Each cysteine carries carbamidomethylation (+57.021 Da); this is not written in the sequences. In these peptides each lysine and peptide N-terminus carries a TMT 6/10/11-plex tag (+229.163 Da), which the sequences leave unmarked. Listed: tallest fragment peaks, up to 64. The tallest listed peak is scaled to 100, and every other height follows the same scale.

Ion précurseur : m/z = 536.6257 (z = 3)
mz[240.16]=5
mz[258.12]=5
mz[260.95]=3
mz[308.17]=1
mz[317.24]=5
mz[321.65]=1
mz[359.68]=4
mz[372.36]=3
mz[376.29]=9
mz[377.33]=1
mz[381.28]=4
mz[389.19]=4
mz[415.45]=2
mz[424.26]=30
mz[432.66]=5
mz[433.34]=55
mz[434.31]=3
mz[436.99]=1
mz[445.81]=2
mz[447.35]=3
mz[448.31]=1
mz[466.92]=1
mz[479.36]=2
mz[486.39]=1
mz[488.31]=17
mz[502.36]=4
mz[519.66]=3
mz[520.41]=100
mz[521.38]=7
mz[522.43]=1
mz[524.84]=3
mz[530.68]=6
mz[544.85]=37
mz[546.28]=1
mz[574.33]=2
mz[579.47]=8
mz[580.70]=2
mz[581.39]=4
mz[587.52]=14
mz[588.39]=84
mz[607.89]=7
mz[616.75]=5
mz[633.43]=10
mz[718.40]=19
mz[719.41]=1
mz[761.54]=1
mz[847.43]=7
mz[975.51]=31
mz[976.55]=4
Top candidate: NGWMEQISGK
Conf.: very strong
Next best: none in contention
PTMs: only the fixed ones
Molecular formula: C65[13C]8H116N16[15N]2O20S
Monoisotopic mass: 1606.8543 Da
Precursor mass error: +0.6 ppm
Intensity explained: 89%
Bond coverage: 7 of 9
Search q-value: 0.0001
Measured neutral mass: 1606.855 Da
Order not shown by the fragments: N1-W3
Assignments: 376.29 -> y1 | 433.34 -> y2 | 520.41 -> y3 | 260.95 -> y3++ | 633.43 -> y4 | 317.24 -> y4++ | 761.54 -> y5 | 381.28 -> y5++ | 587.52 -> b3 | 718.40 -> b4 | 847.43 -> b5 | 424.26 -> b5++ | 975.51 -> b6 | 488.31 -> b6++ | 544.85 -> b7++ | 588.39 -> b8++ | 616.75 -> b9++ | 372.36 -> y5-H2O++ | 579.47 -> b8-H2O++ | 607.89 -> b9-H2O++ | 530.68 -> precursor-H2O+++ | 377.33 -> y1 M+1 | 434.31 -> y2 M+1 | 521.38 -> y3 M+1 | 719.41 -> b4 M+1 | 976.55 -> b6 M+1

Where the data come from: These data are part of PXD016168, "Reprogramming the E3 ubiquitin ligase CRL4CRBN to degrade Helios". Species of origin: Homo sapiens. The sample: run type: fraction series; strain: Jurkat; material: cells; health: T-cell acute lymphoblastic leukemia cell line; time: 4 hours; tmt channels: vehicle (DMSO) x3, ALV1 1 µM, ALV2 1 µM; fraction: 11. The protein sample was treated with trypsin for digestion. MS2 spectra: CID, acquired on Orbitrap Fusion Lumos. Fragment m/z values are accurate only to about 0.5.